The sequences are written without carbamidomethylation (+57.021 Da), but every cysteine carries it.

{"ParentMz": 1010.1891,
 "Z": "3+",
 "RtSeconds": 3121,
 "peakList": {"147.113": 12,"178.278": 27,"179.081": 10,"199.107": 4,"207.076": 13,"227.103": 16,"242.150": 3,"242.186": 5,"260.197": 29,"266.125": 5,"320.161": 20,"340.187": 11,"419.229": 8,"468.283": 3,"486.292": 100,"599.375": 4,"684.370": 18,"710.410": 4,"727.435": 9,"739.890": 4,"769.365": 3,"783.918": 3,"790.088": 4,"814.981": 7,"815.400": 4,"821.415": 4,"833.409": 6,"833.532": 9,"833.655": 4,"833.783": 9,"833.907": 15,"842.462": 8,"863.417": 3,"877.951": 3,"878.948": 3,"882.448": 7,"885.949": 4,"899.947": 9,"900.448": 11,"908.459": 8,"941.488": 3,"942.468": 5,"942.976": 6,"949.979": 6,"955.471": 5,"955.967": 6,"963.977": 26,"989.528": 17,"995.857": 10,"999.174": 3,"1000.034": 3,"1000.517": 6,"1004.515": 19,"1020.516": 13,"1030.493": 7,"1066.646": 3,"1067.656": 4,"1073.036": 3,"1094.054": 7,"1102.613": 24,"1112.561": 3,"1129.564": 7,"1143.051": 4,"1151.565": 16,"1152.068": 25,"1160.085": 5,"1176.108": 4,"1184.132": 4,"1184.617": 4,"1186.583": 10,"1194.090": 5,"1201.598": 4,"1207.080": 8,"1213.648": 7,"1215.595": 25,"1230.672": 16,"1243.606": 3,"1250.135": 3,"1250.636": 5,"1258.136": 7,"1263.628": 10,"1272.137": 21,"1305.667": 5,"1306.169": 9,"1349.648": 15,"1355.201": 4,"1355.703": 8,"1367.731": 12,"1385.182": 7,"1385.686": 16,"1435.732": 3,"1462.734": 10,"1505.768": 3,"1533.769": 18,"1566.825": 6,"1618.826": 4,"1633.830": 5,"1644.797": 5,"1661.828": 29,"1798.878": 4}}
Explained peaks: y1 (147.113) | a1 (179.081) | internal-EP-CO (199.107) | b1 (207.076) | internal-EP (227.103) | internal-QL (242.150) | y2-H2O (242.186) | y2 (260.197) | internal-QH (266.125) | b2 (320.161) | internal-IPE (340.187) | b3 (419.229) | y4-H2O (468.283) | y4 (486.292) | y5 (599.375) | y11++ (684.370) | y6-NH3 (710.410) | y6 (727.435) | y12-NH3++ (739.890) | y13++ (783.918) | y7 (842.462) | b15++ (899.947) | b15++ isotope (900.448) | y16-H2O++ (941.488) | b16-NH3++ (955.471) | b16-NH3++ isotope (955.967) | b16++ (963.977) | y8 (989.528) | y17++ (1000.034) | precursor-NH3+++ (1004.515) | b17++ (1020.516) | b8 (1030.493) | b18++ (1094.054) | y9 (1102.613) | b9 (1129.564) | b19-NH3++ (1143.051) | b19++ (1151.565) | b19++ isotope (1152.068) | y20++ (1184.132) | b10 (1186.583) | b20-NH3++ (1207.080) | y10-NH3 (1213.648) | b20++ (1215.595) | y10 (1230.672) | b21-NH3++ (1263.628) | b21++ (1272.137) | y22++ (1305.667) | y22++ isotope (1306.169) | b11 (1349.648) | y23++ (1355.201) | y23++ isotope (1355.703) | y11 (1367.731) | b23++ (1385.182) | b23++ isotope (1385.686) | b12 (1462.734) | a13 (1505.768) | b13 (1533.769) | y13 (1566.825) | a14 (1633.830) | b14-NH3 (1644.797) | b14 (1661.828) | b15 (1798.878)
Candidates:
1. (carb)-YIVNEPRDVGYLAQHQLFDQIPELK - 80%

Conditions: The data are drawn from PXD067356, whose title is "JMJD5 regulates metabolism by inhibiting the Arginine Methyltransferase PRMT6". The study's record names Homo sapiens and Mus musculus. Sample details: genotype: JMJD5 catalytically dead mutant. Digestion protease: trypsin. Acquired on Orbitrap Fusion Lumos with HCD.